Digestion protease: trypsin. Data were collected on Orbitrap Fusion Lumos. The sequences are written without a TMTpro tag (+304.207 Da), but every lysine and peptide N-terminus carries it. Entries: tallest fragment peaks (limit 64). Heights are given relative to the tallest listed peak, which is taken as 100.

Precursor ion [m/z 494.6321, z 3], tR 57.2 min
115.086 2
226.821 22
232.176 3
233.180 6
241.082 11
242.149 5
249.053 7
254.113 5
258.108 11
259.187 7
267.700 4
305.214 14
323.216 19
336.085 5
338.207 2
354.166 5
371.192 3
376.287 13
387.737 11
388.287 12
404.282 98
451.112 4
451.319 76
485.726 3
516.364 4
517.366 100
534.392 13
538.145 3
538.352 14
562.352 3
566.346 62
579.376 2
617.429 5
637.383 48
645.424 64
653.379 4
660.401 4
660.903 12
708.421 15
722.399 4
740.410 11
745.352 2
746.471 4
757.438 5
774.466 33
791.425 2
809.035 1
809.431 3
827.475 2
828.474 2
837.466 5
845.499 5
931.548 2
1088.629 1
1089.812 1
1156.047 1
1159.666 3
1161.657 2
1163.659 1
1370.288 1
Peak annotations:
y1 +K: 451.319
y2 +D: 566.346
y3 +A: 637.383
y4 +A: 708.421
y5 +E: 837.466
b1 +V: 404.282
b2 +L: 517.366
b3 +Q: 645.424
b4 +E: 774.466
b5 +A: 845.499
b4-17: 757.438
b5-17: 828.474
a1: 376.287
a3: 617.429
a4: 746.471
internal-LQ: 242.149
internal-QE: 258.108
internal-LQE: 371.192
whole tag: 305.214
Top candidate: VLQEAADK, 99%
PTMs: only the fixed ones
Mass error: -0.1 ppm
Cleavages seen: 7 of 7
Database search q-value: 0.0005
Measured neutral mass: 1480.874 Da
Order not fixed by the main ion series: none